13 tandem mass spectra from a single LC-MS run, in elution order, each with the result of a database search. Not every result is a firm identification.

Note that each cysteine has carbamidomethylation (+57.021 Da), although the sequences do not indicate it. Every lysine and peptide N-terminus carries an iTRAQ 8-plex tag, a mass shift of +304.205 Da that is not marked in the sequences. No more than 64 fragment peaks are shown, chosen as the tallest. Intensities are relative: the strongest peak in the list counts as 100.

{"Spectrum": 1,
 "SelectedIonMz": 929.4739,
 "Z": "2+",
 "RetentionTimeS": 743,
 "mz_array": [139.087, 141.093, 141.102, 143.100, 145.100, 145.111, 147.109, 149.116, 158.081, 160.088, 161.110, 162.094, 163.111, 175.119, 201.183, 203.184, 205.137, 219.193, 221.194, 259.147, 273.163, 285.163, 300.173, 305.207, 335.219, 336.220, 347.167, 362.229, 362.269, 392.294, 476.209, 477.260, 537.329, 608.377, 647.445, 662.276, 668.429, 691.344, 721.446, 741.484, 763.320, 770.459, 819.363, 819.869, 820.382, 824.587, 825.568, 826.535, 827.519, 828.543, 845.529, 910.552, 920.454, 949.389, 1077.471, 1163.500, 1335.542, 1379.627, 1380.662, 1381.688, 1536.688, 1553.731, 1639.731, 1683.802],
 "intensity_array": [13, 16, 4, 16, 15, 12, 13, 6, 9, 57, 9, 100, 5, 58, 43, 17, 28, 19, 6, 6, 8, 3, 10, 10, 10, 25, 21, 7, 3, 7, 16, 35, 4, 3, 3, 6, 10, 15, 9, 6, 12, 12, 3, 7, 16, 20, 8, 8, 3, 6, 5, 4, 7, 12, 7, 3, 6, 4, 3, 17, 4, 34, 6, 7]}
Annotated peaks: 175.119 (y1) | 347.167 (y3) | 362.229 (b1) | 476.209 (y4) | 477.260 (b2) | 662.276 (y6) | 691.344 (y10 2+) | 763.320 (y7) | 920.454 (parent-H2O 2+) | 949.389 (y9) | 1381.688 (y10) | 1683.802 (b11)
Leading candidate: GDKGETGEQ[Deamidated]GDR [confident]
Chemical formula: C61[13C]14H124N22[15N]2O30

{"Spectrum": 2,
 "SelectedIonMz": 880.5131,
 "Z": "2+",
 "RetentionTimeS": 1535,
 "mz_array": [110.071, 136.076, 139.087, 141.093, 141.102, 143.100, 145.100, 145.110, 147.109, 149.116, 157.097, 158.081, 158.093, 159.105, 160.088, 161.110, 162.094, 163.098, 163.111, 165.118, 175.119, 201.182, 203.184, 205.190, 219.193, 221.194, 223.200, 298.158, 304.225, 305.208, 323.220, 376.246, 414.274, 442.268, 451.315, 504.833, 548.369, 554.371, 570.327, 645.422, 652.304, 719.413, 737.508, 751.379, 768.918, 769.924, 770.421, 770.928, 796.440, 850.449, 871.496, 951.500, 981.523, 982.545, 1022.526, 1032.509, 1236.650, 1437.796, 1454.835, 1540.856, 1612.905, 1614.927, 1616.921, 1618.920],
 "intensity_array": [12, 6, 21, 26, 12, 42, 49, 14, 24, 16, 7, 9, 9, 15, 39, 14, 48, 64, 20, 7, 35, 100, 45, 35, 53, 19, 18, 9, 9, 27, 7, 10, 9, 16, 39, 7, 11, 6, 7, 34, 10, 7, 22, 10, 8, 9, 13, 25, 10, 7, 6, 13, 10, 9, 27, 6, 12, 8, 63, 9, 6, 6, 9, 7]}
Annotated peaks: 136.076 (imm Y) | 158.093 (y1-NH3) | 175.119 (y1) | 554.371 (b5 2+) | 652.304 (y5) | 737.508 (b1) | 751.379 (y6) | 850.449 (y7) | 871.496 (parent-NH3 2+) | 951.500 (y8) | 1022.526 (y9)
Leading candidate: KATVVYQGER as its M+1 isotope [probable]
Chemical formula: C64[13C]14H131N21[15N]2O22

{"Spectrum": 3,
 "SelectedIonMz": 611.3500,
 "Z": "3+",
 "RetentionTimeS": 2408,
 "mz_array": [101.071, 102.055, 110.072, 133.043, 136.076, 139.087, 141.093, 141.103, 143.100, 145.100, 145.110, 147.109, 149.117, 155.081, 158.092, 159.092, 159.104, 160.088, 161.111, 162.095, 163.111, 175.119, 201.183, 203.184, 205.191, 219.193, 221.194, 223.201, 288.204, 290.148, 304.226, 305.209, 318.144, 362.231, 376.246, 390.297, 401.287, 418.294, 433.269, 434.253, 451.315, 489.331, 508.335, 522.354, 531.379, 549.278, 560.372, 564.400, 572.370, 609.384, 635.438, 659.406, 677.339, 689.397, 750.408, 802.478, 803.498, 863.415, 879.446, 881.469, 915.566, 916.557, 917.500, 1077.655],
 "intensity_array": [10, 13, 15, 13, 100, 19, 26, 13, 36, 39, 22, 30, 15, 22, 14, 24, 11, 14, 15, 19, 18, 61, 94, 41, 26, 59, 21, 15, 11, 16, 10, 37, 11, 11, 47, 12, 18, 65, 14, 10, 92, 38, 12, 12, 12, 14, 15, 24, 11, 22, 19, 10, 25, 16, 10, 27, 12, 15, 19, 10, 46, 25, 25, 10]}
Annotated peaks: 102.055 (imm E) | 133.043 (imm C(cam)) | 136.076 (imm Y) | 305.209 (tag ion) | 318.144 (int PGY) | 376.246 (b1) | 451.315 (y1) | 489.331 (b2) | 564.400 (y2) | 572.370 (b3-H2O) | 635.438 (y3) | 750.408 (b4) | 879.446 (b5)
Leading candidate: ALTCEPGYALK as its M+1 isotope [confident]
Chemical formula: C68[13C]14H135N19[15N]2O23S

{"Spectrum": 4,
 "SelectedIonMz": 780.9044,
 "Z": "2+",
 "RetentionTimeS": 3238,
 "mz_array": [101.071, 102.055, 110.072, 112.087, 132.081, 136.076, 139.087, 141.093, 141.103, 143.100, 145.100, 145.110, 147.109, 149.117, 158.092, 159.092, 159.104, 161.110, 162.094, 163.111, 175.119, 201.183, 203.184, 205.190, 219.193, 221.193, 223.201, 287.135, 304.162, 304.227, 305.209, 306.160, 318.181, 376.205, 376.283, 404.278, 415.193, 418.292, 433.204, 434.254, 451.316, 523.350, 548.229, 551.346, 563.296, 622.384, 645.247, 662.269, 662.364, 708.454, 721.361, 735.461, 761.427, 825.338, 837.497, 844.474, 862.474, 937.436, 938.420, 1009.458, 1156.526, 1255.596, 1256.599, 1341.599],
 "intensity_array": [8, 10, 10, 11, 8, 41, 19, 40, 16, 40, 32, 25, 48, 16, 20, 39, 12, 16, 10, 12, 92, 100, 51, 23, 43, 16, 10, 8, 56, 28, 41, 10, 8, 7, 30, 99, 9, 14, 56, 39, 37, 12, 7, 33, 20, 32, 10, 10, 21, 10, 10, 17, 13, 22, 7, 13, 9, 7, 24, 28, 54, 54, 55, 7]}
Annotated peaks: 102.055 (imm E) | 112.087 (imm R-NH3) | 136.076 (imm Y) | 158.092 (y1-NH3) | 175.119 (y1) | 287.135 (y2-NH3) | 304.162 (y2) | 376.283 (a1) | 404.278 (b1) | 415.193 (y3-H2O) | 433.204 (y3) | 523.350 (a2) | 548.229 (y4) | 551.346 (b2) | 622.384 (b3) | 645.247 (y5-NH3) | 662.269 (y5) | 735.461 (b4) | 825.338 (y6) | 938.420 (y7) | 1009.458 (y8) | 1156.526 (y9)
Leading candidate: VFALYNDEER as its M+1 isotope [confident]
Chemical formula: C63[13C]7H106N17[15N]O22

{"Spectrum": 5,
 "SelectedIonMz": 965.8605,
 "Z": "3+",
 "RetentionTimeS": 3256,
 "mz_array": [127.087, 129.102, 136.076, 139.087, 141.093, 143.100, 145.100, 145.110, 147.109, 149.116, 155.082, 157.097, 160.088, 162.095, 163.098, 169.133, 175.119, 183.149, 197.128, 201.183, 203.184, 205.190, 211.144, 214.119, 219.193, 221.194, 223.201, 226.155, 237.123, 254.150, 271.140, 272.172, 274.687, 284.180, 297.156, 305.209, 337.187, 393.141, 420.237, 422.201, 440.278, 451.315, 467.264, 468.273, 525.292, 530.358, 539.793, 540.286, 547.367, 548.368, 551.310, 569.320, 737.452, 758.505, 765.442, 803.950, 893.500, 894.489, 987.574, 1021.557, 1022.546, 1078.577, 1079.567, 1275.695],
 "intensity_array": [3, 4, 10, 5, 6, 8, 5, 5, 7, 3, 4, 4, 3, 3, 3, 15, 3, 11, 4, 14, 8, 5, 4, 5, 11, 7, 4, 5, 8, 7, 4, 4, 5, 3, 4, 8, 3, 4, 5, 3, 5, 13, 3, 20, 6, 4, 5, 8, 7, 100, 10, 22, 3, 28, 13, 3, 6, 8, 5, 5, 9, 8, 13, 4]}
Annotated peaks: 127.087 (int GP-CO) | 129.102 (int VG-CO) | 136.076 (imm Y) | 155.082 (int GP) | 157.097 (int VG) | 169.133 (int PV-CO) | 183.149 (int PI-CO) | 197.128 (int PV) | 211.144 (int PI) | 214.119 (int VN) | 254.150 (int GPV) | 271.140 (int GVN) | 274.687 (y2 2+) | 305.209 (tag ion) | 393.141 (int YGGD) | 440.278 (a1) | 451.315 (y1) | 468.273 (b1) | 530.358 (y2-H2O) | 548.368 (y2) | 551.310 (b2-H2O) | 569.320 (b2) | 737.452 (a4) | 758.505 (y4) | 765.442 (b4) | 893.500 (b5) | 987.574 (y7) | 1022.546 (b6) | 1079.567 (b7) | 1275.695 (b9)
Leading candidate: YTPVQQ[Deamidated]GPVGVNVTYGGDPIPK [unlikely] / YTPVQ[Deamidated]QGPVGVNVTYGGDPIPK [unlikely] / YTPVQQGPVGVNVTYGGDPIPK as its M+1 isotope [unlikely] / YTPVQQGPVGVN[Deamidated]VTYGGDPIPK [unlikely]

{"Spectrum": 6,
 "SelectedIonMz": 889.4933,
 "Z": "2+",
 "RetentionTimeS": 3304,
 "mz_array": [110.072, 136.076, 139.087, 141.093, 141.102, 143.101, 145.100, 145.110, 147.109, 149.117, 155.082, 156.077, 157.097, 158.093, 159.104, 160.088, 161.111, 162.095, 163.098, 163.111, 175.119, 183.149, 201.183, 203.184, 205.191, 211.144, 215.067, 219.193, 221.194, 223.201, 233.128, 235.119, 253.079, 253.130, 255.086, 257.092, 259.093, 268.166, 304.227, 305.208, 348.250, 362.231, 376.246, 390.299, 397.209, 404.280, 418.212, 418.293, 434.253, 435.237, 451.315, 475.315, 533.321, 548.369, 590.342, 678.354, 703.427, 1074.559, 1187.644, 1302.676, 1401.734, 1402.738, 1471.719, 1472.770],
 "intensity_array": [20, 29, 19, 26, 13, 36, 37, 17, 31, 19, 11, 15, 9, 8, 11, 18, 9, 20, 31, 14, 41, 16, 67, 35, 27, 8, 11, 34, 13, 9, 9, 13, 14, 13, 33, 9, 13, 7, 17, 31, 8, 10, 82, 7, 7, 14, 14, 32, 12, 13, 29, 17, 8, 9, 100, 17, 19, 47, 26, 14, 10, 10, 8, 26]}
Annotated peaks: 136.076 (imm Y) | 158.093 (y1-NH3) | 175.119 (y1) | 268.166 (int IPG) | 348.250 (a1) | 376.246 (b1) | 397.209 (int PGLE) | 418.212 (y3-NH3) | 435.237 (y3) | 475.315 (b2) | 590.342 (b3) | 678.354 (y6) | 703.427 (b4) | 1074.559 (y10) | 1187.644 (y11) | 1302.676 (y12) | 1401.734 (y13) | 1402.738 (y13 13C)
Leading candidate: AVDIPGLEAATPYR as its M+1 isotope [confident]
Chemical formula: C73[13C]7H129N20[15N]O24

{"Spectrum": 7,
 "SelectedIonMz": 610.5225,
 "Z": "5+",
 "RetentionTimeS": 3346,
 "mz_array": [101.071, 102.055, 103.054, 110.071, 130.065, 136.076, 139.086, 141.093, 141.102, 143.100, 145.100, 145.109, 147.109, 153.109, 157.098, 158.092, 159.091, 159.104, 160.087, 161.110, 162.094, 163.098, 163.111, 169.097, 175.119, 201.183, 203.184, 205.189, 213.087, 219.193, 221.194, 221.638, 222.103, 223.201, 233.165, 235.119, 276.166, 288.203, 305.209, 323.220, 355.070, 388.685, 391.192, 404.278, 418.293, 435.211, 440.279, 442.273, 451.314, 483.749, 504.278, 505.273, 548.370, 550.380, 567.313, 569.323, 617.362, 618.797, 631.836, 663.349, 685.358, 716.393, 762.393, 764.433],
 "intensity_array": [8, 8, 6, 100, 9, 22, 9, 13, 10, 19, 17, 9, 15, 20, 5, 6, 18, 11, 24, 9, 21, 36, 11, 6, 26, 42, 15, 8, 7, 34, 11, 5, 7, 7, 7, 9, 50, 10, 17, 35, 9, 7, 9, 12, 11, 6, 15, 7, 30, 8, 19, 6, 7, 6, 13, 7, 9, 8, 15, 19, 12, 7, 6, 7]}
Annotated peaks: none made
Leading candidate: unidentified

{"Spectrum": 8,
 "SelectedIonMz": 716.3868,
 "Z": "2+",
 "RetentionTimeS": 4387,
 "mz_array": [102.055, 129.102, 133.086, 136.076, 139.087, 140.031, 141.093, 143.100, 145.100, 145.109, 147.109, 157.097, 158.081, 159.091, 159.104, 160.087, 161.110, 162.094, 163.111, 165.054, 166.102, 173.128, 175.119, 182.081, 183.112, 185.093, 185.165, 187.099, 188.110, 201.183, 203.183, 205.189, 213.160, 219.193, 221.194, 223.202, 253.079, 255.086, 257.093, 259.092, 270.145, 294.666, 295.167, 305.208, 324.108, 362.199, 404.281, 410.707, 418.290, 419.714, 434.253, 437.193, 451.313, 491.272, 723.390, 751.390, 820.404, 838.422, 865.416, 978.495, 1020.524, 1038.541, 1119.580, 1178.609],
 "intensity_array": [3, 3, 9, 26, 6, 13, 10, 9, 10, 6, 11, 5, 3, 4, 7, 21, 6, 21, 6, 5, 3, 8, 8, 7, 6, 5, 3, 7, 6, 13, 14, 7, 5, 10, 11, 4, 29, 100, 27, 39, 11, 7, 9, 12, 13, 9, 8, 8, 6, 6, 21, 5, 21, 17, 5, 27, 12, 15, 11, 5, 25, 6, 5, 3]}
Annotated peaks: 102.055 (imm E) | 136.076 (imm Y) | 182.081 (y1) | 295.167 (y2) | 434.253 (b1) | 491.272 (b2) | 723.390 (a4) | 751.390 (b4) | 820.404 (b5-H2O) | 838.422 (b5) | 1020.524 (b7-H2O) | 1038.541 (b7) | 1119.580 (b8-H2O)
Leading candidate: EGPYSISVLY [confident]
Chemical formula: C60[13C]7H102N13[15N]O20

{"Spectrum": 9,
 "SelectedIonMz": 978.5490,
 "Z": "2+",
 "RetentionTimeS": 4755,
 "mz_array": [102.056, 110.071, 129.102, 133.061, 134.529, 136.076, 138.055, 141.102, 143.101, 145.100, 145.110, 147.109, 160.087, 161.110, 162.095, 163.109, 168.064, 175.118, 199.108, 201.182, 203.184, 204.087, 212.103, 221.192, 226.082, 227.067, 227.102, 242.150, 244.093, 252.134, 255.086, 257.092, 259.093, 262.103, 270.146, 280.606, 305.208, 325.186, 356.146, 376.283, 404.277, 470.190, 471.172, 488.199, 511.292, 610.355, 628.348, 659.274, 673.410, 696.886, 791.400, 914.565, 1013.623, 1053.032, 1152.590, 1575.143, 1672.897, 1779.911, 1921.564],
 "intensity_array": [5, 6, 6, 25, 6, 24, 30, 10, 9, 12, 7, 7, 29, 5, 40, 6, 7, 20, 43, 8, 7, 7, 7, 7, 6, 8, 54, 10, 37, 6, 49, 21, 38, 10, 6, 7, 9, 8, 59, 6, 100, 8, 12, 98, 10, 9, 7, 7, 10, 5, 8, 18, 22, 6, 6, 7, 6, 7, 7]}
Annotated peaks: 102.056 (imm E) | 133.061 (y1) | 244.093 (y2-H2O) | 252.134 (int PAT-H2O) | 262.103 (y2) | 270.146 (int PAT) | 356.146 (int PEE) | 376.283 (a1) | 404.277 (b1) | 470.190 (y4-H2O) | 471.172 (y4-NH3) | 488.199 (y4) | 610.355 (int PATLQV) | 673.410 (b4) | 914.565 (b6) | 1013.623 (b7) | 1152.590 (y10-H2O)
Leading candidate: VPATLQVLQTLPEEN [confident]
Chemical formula: C80[13C]7H146N21[15N]O28

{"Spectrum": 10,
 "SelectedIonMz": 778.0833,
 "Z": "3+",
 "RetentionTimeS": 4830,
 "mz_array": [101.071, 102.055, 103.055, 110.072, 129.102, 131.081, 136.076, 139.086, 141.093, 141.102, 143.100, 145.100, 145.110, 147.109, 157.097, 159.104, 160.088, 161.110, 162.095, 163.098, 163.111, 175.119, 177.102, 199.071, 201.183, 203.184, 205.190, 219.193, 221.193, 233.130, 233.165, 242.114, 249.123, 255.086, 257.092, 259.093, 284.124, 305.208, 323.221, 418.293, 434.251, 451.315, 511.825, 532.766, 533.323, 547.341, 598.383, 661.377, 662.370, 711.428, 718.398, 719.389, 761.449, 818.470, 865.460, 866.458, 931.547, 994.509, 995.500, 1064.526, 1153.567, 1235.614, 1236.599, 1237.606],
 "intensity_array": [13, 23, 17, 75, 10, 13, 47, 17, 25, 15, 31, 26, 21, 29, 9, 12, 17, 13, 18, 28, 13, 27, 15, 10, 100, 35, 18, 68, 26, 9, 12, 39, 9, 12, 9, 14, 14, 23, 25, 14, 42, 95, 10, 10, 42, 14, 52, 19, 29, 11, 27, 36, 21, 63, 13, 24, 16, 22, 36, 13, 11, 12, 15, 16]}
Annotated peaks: 102.055 (imm E) | 136.076 (imm Y) | 434.251 (b1) | 451.315 (y1) | 533.323 (b2) | 598.383 (y2) | 662.370 (b3) | 719.389 (b4) | 761.449 (y3) | 818.470 (y4) | 866.458 (b5) | 931.547 (y5) | 995.500 (b6) | 1064.526 (b7-H2O) | 1153.567 (b8) | 1236.599 (b9-H2O) | 1237.606 (b9-NH3)
Leading candidate: EVQ[Deamidated]GFESATFLGYFK [probable]
Chemical formula: C96[13C]14H162N22[15N]2O31

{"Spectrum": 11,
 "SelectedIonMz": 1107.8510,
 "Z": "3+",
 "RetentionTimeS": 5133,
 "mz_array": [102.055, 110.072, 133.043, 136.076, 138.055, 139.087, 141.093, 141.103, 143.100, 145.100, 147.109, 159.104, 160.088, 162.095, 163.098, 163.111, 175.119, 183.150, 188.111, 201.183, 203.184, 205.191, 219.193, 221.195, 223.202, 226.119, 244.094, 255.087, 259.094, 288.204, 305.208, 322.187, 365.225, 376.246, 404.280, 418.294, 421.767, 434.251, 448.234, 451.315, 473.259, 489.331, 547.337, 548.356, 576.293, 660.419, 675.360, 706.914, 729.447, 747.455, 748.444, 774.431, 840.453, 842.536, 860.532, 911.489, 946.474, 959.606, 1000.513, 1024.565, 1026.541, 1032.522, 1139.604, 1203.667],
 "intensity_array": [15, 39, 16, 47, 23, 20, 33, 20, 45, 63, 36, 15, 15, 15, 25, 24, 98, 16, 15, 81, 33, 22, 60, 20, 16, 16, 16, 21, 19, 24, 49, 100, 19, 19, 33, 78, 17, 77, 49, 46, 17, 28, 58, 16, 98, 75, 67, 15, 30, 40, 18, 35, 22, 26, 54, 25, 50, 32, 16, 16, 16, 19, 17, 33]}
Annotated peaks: 102.055 (imm E) | 133.043 (imm C(cam)) | 136.076 (imm Y) | 175.119 (y1) | 288.204 (y2) | 434.251 (b1) | 448.234 (y3) | 547.337 (b2) | 576.293 (y4) | 660.419 (b3) | 675.360 (y5) | 729.447 (b4-H2O) | 747.455 (b4) | 774.431 (y6) | 842.536 (b5-H2O) | 860.532 (b5) | 946.474 (y8) | 959.606 (b6) | 1203.667 (b8)
Leading candidate: ELISLVEDVSSNYDGCCEGDVVQCIR as its M+1 isotope [probable]
Chemical formula: C130[13C]7H222N37[15N]O51S3

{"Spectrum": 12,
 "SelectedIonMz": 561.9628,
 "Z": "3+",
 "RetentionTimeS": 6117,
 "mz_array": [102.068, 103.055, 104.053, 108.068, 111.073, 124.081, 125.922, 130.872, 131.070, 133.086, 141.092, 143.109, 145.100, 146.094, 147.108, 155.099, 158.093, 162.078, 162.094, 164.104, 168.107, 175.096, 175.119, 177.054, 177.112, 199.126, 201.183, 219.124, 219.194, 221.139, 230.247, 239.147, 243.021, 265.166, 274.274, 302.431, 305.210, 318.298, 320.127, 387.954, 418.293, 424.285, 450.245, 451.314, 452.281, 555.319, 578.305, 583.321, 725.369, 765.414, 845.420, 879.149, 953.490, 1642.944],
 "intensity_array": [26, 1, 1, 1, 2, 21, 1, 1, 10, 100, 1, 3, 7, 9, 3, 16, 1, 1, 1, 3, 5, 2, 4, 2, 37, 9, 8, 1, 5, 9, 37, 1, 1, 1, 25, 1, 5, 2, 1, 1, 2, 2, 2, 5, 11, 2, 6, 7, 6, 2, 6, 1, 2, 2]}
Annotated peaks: 104.053 (imm M) | 158.093 (y1-NH3) | 175.119 (y1) | 424.285 (a1) | 450.245 (y3) | 452.281 (b1) | 555.319 (a2) | 578.305 (y4) | 583.321 (b2) | 725.369 (y5) | 845.420 (b4) | 953.490 (y7)
Leading candidate: FMFDLFQQFR as its M+1 isotope [probable]
Chemical formula: C74[13C]7H115N18[15N]O18S

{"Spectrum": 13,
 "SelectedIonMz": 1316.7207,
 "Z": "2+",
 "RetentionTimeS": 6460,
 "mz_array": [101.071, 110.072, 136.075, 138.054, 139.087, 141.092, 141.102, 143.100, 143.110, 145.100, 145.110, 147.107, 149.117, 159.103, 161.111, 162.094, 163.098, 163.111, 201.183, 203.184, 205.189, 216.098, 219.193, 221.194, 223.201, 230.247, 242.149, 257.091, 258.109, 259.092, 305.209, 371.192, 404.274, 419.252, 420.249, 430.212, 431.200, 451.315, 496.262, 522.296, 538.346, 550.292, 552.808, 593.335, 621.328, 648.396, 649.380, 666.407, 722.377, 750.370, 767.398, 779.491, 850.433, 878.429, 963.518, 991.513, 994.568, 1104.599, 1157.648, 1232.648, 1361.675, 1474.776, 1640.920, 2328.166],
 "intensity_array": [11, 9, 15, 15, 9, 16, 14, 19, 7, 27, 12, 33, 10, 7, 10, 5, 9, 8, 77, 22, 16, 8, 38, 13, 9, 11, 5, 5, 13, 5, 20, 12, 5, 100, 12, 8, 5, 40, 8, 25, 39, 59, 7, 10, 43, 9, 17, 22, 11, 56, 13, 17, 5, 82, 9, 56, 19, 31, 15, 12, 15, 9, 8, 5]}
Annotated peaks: 101.071 (imm Q) | 136.075 (imm Y) | 216.098 (int SQ) | 242.149 (int QI) | 258.109 (int EQ) | 305.209 (tag ion) | 371.192 (int EQI) | 419.252 (b1) | 451.315 (y1) | 522.296 (a2) | 538.346 (y2) | 550.292 (b2) | 593.335 (a3) | 621.328 (b3) | 648.396 (y3-H2O) | 649.380 (y3-NH3) | 666.407 (y3) | 722.377 (a4) | 750.370 (b4) | 779.491 (y4) | 850.433 (a5) | 878.429 (b5) | 963.518 (a6) | 991.513 (b6) | 994.568 (y6) | 1104.599 (b7) | 1157.648 (y7) | 1232.648 (b8) | 1474.776 (b10) | 1640.920 (y11)
Leading candidate: NMAEQIIQEIYSQIQSK as its M+1 isotope [confident]
Chemical formula: C101[13C]14H191N29[15N]2O36S

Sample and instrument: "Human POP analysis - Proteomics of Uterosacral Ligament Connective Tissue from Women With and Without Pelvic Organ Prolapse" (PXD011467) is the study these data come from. The sample was obtained from Homo sapiens. Experimental condition: material: uterosacral ligament connective tissue. Proteolytic enzyme: trypsin. The measurements were made on Q Exactive.